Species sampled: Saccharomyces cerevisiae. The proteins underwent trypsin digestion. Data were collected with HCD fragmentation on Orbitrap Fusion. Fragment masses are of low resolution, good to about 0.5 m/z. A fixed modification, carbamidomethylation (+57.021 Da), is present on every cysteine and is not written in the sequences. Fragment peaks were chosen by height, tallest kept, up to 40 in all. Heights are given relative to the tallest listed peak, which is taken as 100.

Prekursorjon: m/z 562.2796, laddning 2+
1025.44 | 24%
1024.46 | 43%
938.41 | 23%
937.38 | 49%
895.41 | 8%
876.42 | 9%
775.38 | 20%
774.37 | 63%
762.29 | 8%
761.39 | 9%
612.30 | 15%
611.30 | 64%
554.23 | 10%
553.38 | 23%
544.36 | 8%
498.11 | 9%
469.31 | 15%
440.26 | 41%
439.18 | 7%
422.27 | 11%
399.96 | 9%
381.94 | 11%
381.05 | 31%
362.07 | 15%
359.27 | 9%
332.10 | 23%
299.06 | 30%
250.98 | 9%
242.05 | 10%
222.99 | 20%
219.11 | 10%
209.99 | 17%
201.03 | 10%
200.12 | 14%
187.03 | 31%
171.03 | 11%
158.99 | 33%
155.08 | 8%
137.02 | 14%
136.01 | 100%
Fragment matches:
ion	m/z
y1	155.08
y2	242.05
y4	440.26
y6	611.30
y7	774.37
y8	937.38
y8^2	469.31
y9	1024.46
b2	187.03
y4-H2O	422.27
b3-H2O	332.10
a2	158.99
p-H2O^2	553.38
Y immonium	136.01
y6 isotope	612.30
y7 isotope	775.38
y8 isotope	938.41
y9 isotope	1025.44
Peptide call: VSYYGNPTSK(+8) (99%)
Theoretical neutral mass: 1122.5437 Da; Mass error: +0.9 ppm; Explained intensity: 68%; Protein: Regulator of Ty1 transposition protein 102 (RTT102, P53330); Residues: 13-22; Observed mass: 1122.545 Da